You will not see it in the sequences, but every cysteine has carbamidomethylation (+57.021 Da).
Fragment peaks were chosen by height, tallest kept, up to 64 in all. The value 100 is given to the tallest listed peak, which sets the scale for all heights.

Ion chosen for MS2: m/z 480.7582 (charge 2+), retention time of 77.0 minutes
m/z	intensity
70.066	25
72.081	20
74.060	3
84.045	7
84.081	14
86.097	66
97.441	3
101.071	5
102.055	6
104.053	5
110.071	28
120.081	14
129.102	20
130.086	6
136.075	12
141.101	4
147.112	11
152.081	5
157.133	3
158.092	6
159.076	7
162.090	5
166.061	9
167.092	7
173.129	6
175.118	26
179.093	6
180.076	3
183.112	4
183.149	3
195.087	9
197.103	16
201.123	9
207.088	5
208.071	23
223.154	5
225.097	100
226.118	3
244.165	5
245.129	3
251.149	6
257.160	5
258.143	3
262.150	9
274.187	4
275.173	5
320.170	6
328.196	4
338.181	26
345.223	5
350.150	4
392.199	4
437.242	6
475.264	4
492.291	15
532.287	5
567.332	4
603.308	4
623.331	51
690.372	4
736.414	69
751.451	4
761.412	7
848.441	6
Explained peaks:
72.08,imm. V
86.10,imm. L/I
104.05,imm. M
110.07,imm. H
120.08,imm. F
158.09,y1-17
175.12,y1
197.10,a2
207.09,b2-18
223.15,internal HL-28
225.10,b2
245.13,internal LM
251.15,internal HL
257.16,y2-17
274.19,y2
320.17,b3-18
328.20,y3-17
338.18,b3
345.22,y3
350.15,internal MFA
392.20,internal LMF
437.24,y7^2
475.26,y4-17
492.29,y4
623.33,y5
736.41,y6
Plausible peptides:
* SHLMFAVR: 99%
PTMs: none
Precursor error: +0.8 ppm
Bond coverage: 7 of 7
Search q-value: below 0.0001
Protein match: TSC22 domain family protein 4 (Tsc22d4, Q9EQN3)
Neutral mass: 959.502 Da
Residues the ladder does not order: none

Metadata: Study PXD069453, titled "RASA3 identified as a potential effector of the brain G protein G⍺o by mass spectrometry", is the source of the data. Organism(s): Mus musculus. Proteolysis was carried out with trypsin. Acquisition was done on Q Exactive Plus.